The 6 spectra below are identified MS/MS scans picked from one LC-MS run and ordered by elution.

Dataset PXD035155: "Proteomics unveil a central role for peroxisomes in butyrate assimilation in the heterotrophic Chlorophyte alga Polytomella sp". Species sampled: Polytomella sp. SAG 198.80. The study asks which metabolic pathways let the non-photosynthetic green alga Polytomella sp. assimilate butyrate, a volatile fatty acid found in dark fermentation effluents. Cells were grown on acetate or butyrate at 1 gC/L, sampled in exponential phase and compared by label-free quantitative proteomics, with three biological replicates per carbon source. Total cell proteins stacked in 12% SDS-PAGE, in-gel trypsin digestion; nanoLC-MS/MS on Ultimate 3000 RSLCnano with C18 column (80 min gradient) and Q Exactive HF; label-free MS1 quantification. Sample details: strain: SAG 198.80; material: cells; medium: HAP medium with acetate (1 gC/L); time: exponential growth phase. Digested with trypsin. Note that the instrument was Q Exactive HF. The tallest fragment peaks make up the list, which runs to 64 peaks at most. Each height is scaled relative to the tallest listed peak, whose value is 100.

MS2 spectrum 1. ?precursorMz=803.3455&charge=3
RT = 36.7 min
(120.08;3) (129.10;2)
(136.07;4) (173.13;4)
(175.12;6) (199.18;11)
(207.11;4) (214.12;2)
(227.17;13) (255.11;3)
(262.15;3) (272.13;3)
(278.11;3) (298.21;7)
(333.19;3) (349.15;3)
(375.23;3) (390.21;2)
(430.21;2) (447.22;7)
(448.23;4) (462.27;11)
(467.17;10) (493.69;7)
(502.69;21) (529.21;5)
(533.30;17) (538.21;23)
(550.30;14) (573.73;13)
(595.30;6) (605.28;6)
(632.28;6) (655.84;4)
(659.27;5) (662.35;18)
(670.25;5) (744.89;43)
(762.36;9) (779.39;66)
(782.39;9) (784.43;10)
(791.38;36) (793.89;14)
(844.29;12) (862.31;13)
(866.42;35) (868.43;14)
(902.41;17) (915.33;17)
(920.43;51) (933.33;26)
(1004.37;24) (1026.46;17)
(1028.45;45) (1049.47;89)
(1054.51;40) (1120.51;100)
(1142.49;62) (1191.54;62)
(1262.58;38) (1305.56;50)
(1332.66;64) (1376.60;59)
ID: ESGASDDEAAAAAAAAEEEEASLSR
How sure: 0.99
Formula: C94H150N28O46 | Protein: PB1 domain-containing protein (PPAR00522_LOCUS13407, A0A7S0V5M7)
Annotation:
(120.08;3) [?] (129.10;2) [?]
(136.07;4) [?] (173.13;4) [?]
(175.12;6) [y1] (199.18;11) [?]
(207.11;4) [?] (214.12;2) [internal AAA]
(227.17;13) [?] (255.11;3) [?]
(262.15;3) [y2] (272.13;3) [?]
(278.11;3) [?] (298.21;7) [?]
(333.19;3) [?] (349.15;3) [?]
(375.23;3) [y3] (390.21;2) [?]
(430.21;2) [?] (447.22;7) [?]
(448.23;4) [?] (462.27;11) [y4]
(467.17;10) [?] (493.69;7) [?]
(502.69;21) [?] (529.21;5) [?]
(533.30;17) [y5] (538.21;23) [?]
(550.30;14) [?] (573.73;13) [?]
(595.30;6) [?] (605.28;6) [?]
(632.28;6) [?] (655.84;4) [?]
(659.27;5) [?] (662.35;18) [y6]
(670.25;5) [?] (744.89;43) [?]
(762.36;9) [?] (779.39;66) [?]
(782.39;9) [?] (784.43;10) [?]
(791.38;36) [y7] (793.89;14) [?]
(844.29;12) [b9-H2O] (862.31;13) [b9]
(866.42;35) [?] (868.43;14) [?]
(902.41;17) [y8-H2O] (915.33;17) [b10-H2O]
(920.43;51) [y8] (933.33;26) [b10]
(1004.37;24) [b11] (1026.46;17) [?]
(1028.45;45) [?] (1049.47;89) [y9]
(1054.51;40) [?] (1120.51;100) [y10]
(1142.49;62) [?] (1191.54;62) [y11]
(1262.58;38) [y12] (1305.56;50) [?]
(1332.66;64) [?] (1376.60;59) [?]

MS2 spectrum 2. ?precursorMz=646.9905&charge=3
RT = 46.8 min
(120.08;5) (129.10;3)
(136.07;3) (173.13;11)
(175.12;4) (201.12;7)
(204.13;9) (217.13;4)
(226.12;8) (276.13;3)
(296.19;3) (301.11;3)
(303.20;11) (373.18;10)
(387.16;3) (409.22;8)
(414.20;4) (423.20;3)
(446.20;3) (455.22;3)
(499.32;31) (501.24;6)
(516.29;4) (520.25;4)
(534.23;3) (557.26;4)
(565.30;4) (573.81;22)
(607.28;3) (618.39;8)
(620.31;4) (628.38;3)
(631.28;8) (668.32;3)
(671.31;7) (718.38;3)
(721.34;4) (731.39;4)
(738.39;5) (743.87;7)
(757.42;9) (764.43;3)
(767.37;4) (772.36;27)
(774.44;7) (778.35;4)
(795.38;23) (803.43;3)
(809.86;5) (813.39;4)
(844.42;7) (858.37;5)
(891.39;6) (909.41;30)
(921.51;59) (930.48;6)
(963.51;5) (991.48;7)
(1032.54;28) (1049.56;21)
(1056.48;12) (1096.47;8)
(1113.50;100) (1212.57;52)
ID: SLLNADLVGFHTFDYAR
How sure: 0.99
Formula: C89H131N23O26
Annotation:
(120.08;5) [imm F] (129.10;3) [?]
(136.07;3) [imm Y] (173.13;11) [a2]
(175.12;4) [y1] (201.12;7) [b2]
(204.13;9) [?] (217.13;4) [?]
(226.12;8) [?] (276.13;3) [?]
(296.19;3) [b3-H2O] (301.11;3) [internal NAD]
(303.20;11) [?] (373.18;10) [?]
(387.16;3) [?] (409.22;8) [y3]
(414.20;4) [internal LNAD] (423.20;3) [?]
(446.20;3) [y7-H2O++] (455.22;3) [y7++]
(499.32;31) [?] (501.24;6) [?]
(516.29;4) [?] (520.25;4) [?]
(534.23;3) [?] (557.26;4) [y9++]
(565.30;4) [?] (573.81;22) [?]
(607.28;3) [?] (618.39;8) [?]
(620.31;4) [?] (628.38;3) [?]
(631.28;8) [?] (668.32;3) [?]
(671.31;7) [y5] (718.38;3) [?]
(721.34;4) [?] (731.39;4) [?]
(738.39;5) [?] (743.87;7) [?]
(757.42;9) [?] (764.43;3) [?]
(767.37;4) [?] (772.36;27) [y6]
(774.44;7) [?] (778.35;4) [?]
(795.38;23) [?] (803.43;3) [?]
(809.86;5) [?] (813.39;4) [y14++]
(844.42;7) [?] (858.37;5) [?]
(891.39;6) [y7-H2O] (909.41;30) [y7]
(921.51;59) [?] (930.48;6) [?]
(963.51;5) [?] (991.48;7) [?]
(1032.54;28) [?] (1049.56;21) [?]
(1056.48;12) [y8] (1096.47;8) [y9-NH3]
(1113.50;100) [y9] (1212.57;52) [y10]

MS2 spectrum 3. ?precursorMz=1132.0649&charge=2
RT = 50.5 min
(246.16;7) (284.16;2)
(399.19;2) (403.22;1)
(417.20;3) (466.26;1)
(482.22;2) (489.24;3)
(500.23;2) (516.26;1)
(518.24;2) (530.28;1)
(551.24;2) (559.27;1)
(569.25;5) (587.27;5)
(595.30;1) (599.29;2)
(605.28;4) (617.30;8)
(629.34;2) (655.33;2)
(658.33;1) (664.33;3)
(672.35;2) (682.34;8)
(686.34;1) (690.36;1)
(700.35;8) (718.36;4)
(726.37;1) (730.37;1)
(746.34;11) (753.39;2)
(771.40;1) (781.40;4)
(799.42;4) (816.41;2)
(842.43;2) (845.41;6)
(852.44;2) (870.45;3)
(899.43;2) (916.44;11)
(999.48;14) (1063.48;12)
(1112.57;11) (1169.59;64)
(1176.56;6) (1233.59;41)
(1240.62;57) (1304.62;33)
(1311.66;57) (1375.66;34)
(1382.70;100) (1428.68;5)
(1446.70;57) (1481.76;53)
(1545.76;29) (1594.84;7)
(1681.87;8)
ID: STLTDSLVAAAGIM(ox)AVEQAGDAR
How sure: 0.99
Formula: C93H159N27O36S | Protein: Elongation factor Tu, chloroplastic (PPAR00522_LOCUS3207, A0A6U0UDS7)
Annotation:
(246.16;7) [y2] (284.16;2) [b3-H2O]
(399.19;2) [?] (403.22;1) [b4]
(417.20;3) [internal LTDS] (466.26;1) [?]
(482.22;2) [?] (489.24;3) [y5]
(500.23;2) [b5-H2O] (516.26;1) [?]
(518.24;2) [b5] (530.28;1) [?]
(551.24;2) [?] (559.27;1) [?]
(569.25;5) [?] (587.27;5) [b6-H2O]
(595.30;1) [?] (599.29;2) [y6-H2O]
(605.28;4) [b6] (617.30;8) [y6]
(629.34;2) [?] (655.33;2) [?]
(658.33;1) [?] (664.33;3) [?]
(672.35;2) [?] (682.34;8) [?]
(686.34;1) [?] (690.36;1) [a7]
(700.35;8) [b7-H2O] (718.36;4) [b7]
(726.37;1) [?] (730.37;1) [?]
(746.34;11) [y7] (753.39;2) [?]
(771.40;1) [?] (781.40;4) [?]
(799.42;4) [b8-H2O] (816.41;2) [?]
(842.43;2) [?] (845.41;6) [y8]
(852.44;2) [?] (870.45;3) [b9-H2O]
(899.43;2) [y9-NH3] (916.44;11) [y9]
(999.48;14) [y10-CH4SO] (1063.48;12) [y10]
(1112.57;11) [y11-CH4SO] (1169.59;64) [y12-CH4SO]
(1176.56;6) [y11] (1233.59;41) [y12]
(1240.62;57) [y13-CH4SO] (1304.62;33) [y13]
(1311.66;57) [y14-CH4SO] (1375.66;34) [y14]
(1382.70;100) [y15-CH4SO] (1428.68;5) [y15-H2O]
(1446.70;57) [y15] (1481.76;53) [y16-CH4SO]
(1545.76;29) [y16] (1594.84;7) [y17-CH4SO]
(1681.87;8) [y18-CH4SO]

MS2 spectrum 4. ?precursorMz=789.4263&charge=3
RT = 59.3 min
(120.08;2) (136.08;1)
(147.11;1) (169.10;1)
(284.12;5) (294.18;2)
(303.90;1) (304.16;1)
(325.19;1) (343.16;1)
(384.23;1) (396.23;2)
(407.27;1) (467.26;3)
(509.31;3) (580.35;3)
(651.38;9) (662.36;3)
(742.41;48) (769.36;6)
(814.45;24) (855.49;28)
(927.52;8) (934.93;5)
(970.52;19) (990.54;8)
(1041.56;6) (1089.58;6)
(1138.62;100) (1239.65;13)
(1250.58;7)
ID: APVGAALAYIAETPADLPLVEER
How sure: 0.99
Formula: C107H172N26O34 | Protein: Lipoyl-binding domain-containing protein (PPAR00522_LOCUS4209, A0A7S0UNS8)
Annotation:
(120.08;2) [?] (136.08;1) [imm Y]
(147.11;1) [?] (169.10;1) [b2]
(284.12;5) [internal PAD] (294.18;2) [?]
(303.90;1) [?] (304.16;1) [y2]
(325.19;1) [b4] (343.16;1) [?]
(384.23;1) [?] (396.23;2) [b5]
(407.27;1) [?] (467.26;3) [b6]
(509.31;3) [internal PVGAAL] (580.35;3) [b7]
(651.38;9) [b8] (662.36;3) [?]
(742.41;48) [y6] (769.36;6) [?]
(814.45;24) [b9] (855.49;28) [y7]
(927.52;8) [b10] (934.93;5) [?]
(970.52;19) [y8] (990.54;8) [?]
(1041.56;6) [y9] (1089.58;6) [?]
(1138.62;100) [y10] (1239.65;13) [y11]
(1250.58;7) [?]

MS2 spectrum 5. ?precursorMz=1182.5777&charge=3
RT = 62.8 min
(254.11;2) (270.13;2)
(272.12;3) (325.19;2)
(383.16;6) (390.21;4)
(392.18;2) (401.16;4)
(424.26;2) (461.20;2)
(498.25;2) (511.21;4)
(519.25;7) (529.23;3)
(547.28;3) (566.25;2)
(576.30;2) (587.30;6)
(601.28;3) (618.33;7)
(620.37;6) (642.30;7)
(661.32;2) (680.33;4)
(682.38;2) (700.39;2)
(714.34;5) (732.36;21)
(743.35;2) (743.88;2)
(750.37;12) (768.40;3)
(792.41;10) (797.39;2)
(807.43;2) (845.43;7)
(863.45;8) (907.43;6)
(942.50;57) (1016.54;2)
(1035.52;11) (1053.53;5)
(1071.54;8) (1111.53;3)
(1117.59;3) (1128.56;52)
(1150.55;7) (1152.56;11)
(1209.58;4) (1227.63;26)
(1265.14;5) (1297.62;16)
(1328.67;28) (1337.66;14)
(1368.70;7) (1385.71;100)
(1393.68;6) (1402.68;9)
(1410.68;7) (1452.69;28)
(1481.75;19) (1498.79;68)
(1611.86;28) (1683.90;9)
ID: (ac)-AGTEQLTEEQIAEFKEAFALFDKDGDGTITTK
How sure: 0.90
Formula: C156H241N37O57 | Protein: EF-hand domain-containing protein (PPAR00522_LOCUS3499, A0A6U0U086)
Annotation:
(254.11;2) [b3-H2O] (270.13;2) [?]
(272.12;3) [b3] (325.19;2) [?]
(383.16;6) [b4-H2O] (390.21;4) [?]
(392.18;2) [?] (401.16;4) [b4]
(424.26;2) [?] (461.20;2) [?]
(498.25;2) [?] (511.21;4) [b5-H2O]
(519.25;7) [?] (529.23;3) [b5]
(547.28;3) [?] (566.25;2) [?]
(576.30;2) [?] (587.30;6) [?]
(601.28;3) [?] (618.33;7) [?]
(620.37;6) [y6] (642.30;7) [b6]
(661.32;2) [?] (680.33;4) [?]
(682.38;2) [?] (700.39;2) [?]
(714.34;5) [?] (732.36;21) [y14-H2O++]
(743.35;2) [b7] (743.88;2) [?]
(750.37;12) [?] (768.40;3) [?]
(792.41;10) [y8] (797.39;2) [?]
(807.43;2) [?] (845.43;7) [?]
(863.45;8) [?] (907.43;6) [y9]
(942.50;57) [?] (1016.54;2) [?]
(1035.52;11) [y10] (1053.53;5) [?]
(1071.54;8) [?] (1111.53;3) [?]
(1117.59;3) [?] (1128.56;52) [?]
(1150.55;7) [y11] (1152.56;11) [y21++]
(1209.58;4) [?] (1227.63;26) [?]
(1265.14;5) [?] (1297.62;16) [y12]
(1328.67;28) [y24-H2O++] (1337.66;14) [y24++]
(1368.70;7) [?] (1385.71;100) [?]
(1393.68;6) [y13-NH3] (1402.68;9) [?]
(1410.68;7) [y13] (1452.69;28) [y26++]
(1481.75;19) [y14] (1498.79;68) [?]
(1611.86;28) [?] (1683.90;9) [?]
Likely also present: YDLSSLAILGTVGEPINVEGWK, 2+, precursor 1181.12. Ions: 390.21 y3, 392.18 b3, 519.25 y4, 750.37 b7, 863.45 b8, 942.50 y8, 1071.54 y9, 1128.56 y10, 1227.63 y11, 1385.71 y13, 1498.79 y14, 1611.86 y15

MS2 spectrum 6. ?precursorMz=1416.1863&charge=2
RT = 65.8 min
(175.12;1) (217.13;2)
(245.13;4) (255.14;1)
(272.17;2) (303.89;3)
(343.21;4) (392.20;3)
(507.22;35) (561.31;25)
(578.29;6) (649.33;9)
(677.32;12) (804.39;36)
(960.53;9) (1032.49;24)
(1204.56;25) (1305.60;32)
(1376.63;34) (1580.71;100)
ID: GLLPFFDVAYQGFATGDLDQDAFAPR
How sure: 0.90
Formula: C132H187N31O39 | Protein: Aspartate aminotransferase (PPAR00522_LOCUS18601, A0A7S0YPE3)
Annotation:
(175.12;1) [y1] (217.13;2) [internal PF-CO]
(245.13;4) [internal PF] (255.14;1) [y2-NH3]
(272.17;2) [y2] (303.89;3) [?]
(343.21;4) [y3] (392.20;3) [internal PFF]
(507.22;35) [internal PFFD] (561.31;25) [y5]
(578.29;6) [?] (649.33;9) [?]
(677.32;12) [internal PFFDVA] (804.39;36) [y7]
(960.53;9) [b9] (1032.49;24) [y9]
(1204.56;25) [y11] (1305.60;32) [y12]
(1376.63;34) [y13] (1580.71;100) [y15]